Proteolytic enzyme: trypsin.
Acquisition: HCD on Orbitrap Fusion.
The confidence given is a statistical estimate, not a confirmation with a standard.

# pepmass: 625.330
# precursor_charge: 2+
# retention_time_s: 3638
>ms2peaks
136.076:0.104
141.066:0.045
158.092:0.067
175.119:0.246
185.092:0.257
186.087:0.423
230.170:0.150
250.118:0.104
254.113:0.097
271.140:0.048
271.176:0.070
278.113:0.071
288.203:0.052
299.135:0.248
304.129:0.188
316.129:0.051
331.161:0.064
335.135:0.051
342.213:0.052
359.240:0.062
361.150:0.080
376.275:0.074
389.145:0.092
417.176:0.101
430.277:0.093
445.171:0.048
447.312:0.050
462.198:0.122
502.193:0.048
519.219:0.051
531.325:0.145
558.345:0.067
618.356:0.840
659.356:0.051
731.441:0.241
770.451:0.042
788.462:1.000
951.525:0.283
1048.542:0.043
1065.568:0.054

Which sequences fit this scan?
[+42.0106]-AANYGISTAALR [99%]

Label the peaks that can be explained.
788.462  y8
618.356  y6
186.087  internal-AN
951.525  y9
185.092  b2
299.135  b3
175.119  y1
731.441  y7
531.325  y5
462.198  b4
250.118  internal-NY-CO
136.076  Imm-Y
430.277  y4
278.113  internal-NY
271.176  y2-NH3
158.092  y1-NH3
331.161  internal-STAA
359.240  y3
1065.568  y10
342.213  y3-NH3
288.203  y2
335.135  internal-NYG
519.219  b5
271.140  a3
502.193  b5-NH3
445.171  b4-NH3
1048.542  y10-NH3
770.451  y8-H2O

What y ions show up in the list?
y1, y2, y3, y4, y5, y6, y7, y8, y9 and y10.

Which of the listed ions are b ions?
b2, b3, b4 and b5.